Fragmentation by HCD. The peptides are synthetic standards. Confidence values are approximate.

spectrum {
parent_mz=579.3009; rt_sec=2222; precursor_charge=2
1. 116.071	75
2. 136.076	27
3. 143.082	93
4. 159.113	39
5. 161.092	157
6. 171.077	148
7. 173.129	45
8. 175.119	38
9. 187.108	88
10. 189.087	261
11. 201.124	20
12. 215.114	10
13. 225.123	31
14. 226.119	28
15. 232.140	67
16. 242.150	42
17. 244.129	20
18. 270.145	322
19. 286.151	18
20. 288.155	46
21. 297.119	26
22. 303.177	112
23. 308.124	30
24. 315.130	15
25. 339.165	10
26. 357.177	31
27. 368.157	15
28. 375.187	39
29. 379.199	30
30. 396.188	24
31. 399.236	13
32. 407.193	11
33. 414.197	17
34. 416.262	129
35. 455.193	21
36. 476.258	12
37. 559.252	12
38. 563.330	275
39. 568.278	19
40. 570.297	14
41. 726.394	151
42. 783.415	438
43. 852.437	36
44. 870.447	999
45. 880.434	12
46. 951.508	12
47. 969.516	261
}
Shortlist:
1. STVSGYFLAGR (secure)
Modified residues: none | Chemical formula: C52H80N14O16 | Theoretical neutral mass: 1156.5877 Da | Share of listed intensity explained: 92% | Precursor neutral mass: 1156.587 Da | Order not fixed by the main ion series: S1-T2
Interpreted peaks:
ion	m/z
imm. Y	136.08
int VS-CO	159.11
a2	161.09
b2-H2O	171.08
int TV-CO	173.13
y1	175.12
int VS	187.11
b2	189.09
int TV	201.12
y2-NH3	215.11
int VSG-H2O	226.12
y2	232.14
int LAG	242.15
int VSG	244.13
b3-H2O	270.15
y3-NH3	286.15
b3	288.16
y3	303.18
int SGY	308.12
b4-H2O	357.18
b4	375.19
y4-NH3	399.24
int VSGY	407.19
b5-H2O	414.20
y4	416.26
int SGYF	455.19
y9-H2O^2	476.26
y5	563.33
p-H2O^2	570.30
y6	726.39
y7	783.42
y8-H2O	852.44
y8	870.45
y9-H2O	951.51
y9	969.52